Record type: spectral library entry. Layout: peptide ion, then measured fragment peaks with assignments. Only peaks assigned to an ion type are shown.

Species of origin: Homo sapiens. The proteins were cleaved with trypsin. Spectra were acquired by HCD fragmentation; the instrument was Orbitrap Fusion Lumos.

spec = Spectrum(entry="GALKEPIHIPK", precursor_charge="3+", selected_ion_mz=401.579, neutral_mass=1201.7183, masses=[110.071,129.066,129.102,130.086,147.113,223.155,226.155,242.186,244.165,247.658,251.150,348.202,352.726,357.249,358.893,371.228,408.242,423.745,461.286,468.280,494.308,499.287,596.339,704.443,709.423,833.486,846.481], heights=[55.96,13.46,100.00,15.30,25.22,28.15,15.80,14.29,87.01,27.15,46.73,16.81,9.22,13.92,10.24,10.19,17.80,32.32,23.57,9.64,12.45,35.35,17.71,24.99,34.84,11.52,9.33], assignment=["imm H","b2","y1-H2O","y1-NH3","y1","internal IH-CO","y2-H2O","internal LK","y2","y4^2","internal IH","internal PIH","y6^2","y3","y9^3","internal LKE","y7-H2O^2","b8^2","internal PIHI","internal LKEP","y4","b5","b6","y6","b7","y7","b8"])
Match confidence: 99%

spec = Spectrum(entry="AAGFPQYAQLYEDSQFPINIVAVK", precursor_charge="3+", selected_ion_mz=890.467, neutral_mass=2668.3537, masses=[120.080,129.102,136.075,147.112,183.149,200.102,211.144,226.118,317.218,319.176,325.186,331.124,347.170,389.181,408.139,416.285,427.278,438.270,460.218,537.339,572.284,588.277,608.375,643.413,701.360,735.344,806.380,853.549,934.440,1000.617,1047.524,1128.676,1210.586,1330.735,1339.624], heights=[19.38,8.01,22.42,9.05,7.45,12.71,5.41,12.31,11.31,18.81,6.84,6.89,8.27,7.40,9.09,8.86,16.61,12.74,7.93,7.79,8.62,8.61,10.16,8.03,11.61,12.37,9.44,100.00,11.25,42.99,23.72,6.87,7.92,8.72,5.56], assignment=["imm F","y1-H2O","imm Y","y1","internal PI-CO","b3","internal PI","internal PQ","y3","a4","internal PIN","internal DSQ","b4","internal PQY","internal YED","y4","y8^2","internal PINI","internal PQYA","internal PINIV","b6","internal PQYAQ","internal PINIVA","y6","internal PQYAQL","b7","b8","y8","b9","y9","b10","y10","b11","y12","b12"])
Match confidence: 90%

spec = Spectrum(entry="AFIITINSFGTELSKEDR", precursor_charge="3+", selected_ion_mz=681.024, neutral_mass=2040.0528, masses=[120.081,175.119,187.144,191.118,197.128,199.180,215.139,219.112,227.175,290.146,310.212,328.223,332.197,419.188,591.293,634.315,683.319,691.830,739.863,747.399,748.373,789.891,790.388,798.896,846.432,846.929,855.438,876.441,911.980,977.489,1034.510,1181.578,1268.610,1382.650], heights=[29.57,12.67,25.54,62.79,9.51,21.39,17.58,87.40,10.13,11.79,11.05,8.38,47.85,6.59,10.74,19.62,8.34,53.22,6.59,14.73,38.99,9.76,11.11,100.00,8.05,9.92,64.01,12.74,21.73,14.00,63.38,29.86,27.49,33.03], assignment=["imm F","y1","internal IT-CO","a2","internal IT-H2O","internal II-CO","internal IT","b2","internal II","y2","internal IIT-H2O","internal IIT","b3","y3","y10^2","y5","y12-NH3^2","y12^2","y13-NH3^2","y6","y13^2","y14-H2O^2","y14-NH3^2","y14^2","y15-H2O^2","y15-NH3^2","y15^2","y7","y16^2","y8","y9","y10","y11","y12"])
Match confidence: 98%

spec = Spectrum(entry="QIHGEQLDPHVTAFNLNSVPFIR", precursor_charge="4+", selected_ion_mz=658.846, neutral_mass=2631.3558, masses=[120.080,175.118,228.134,235.118,266.665,379.208,435.271,506.272,515.297,532.323,631.391,653.340,704.851,705.350,713.856,714.358,718.424,778.881,787.391,815.446,832.467,835.413,835.904,844.413,891.951,892.447,900.954,903.432,904.422,921.442,992.484], heights=[6.52,5.23,3.63,3.34,17.65,4.06,3.95,3.52,5.83,100.00,10.09,3.82,8.24,8.41,6.14,7.29,22.38,3.75,9.32,3.52,20.90,4.38,17.16,21.59,3.09,4.94,6.15,12.76,16.16,21.03,4.80], assignment=["imm F","y1","internal NL","internal PH","y4^2","b3","y3","internal PHVTA","y4-NH3","y4","y5","internal PHVTAF","b13-H2O^2","b13-NH3^2","b13^2","b13^2 iso1","y6","b14-NH3^2","b14^2","y7-NH3","y7","b15-H2O^2","b15-NH3^2","b15^2","b16-H2O^2","b16-NH3^2","b16^2","b8-H2O","b8-NH3","b8","b18-H2O^2"])
Match confidence: 99%

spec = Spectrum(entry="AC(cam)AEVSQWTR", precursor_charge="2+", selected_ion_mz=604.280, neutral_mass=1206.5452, masses=[133.043,175.119,201.087,204.080,232.075,276.166,300.155,303.112,361.117,404.159,432.154,462.246,559.755,568.761,590.304,677.336,776.404,887.437,905.446,958.472,976.483], heights=[3.85,5.54,3.20,15.95,35.13,5.05,2.96,12.26,7.36,2.59,9.22,7.66,2.64,2.61,8.86,49.80,41.82,3.35,46.00,3.82,100.00], assignment=["imm C(cam)","y1","internal AE","a2","b2","y2","internal AEV","b3","internal C(cam)AE","a4","b4","y3","y9-H2O^2","y9^2","y4","y5","y6","y7-H2O","y7","y8-H2O","y8"])
Match confidence: 99%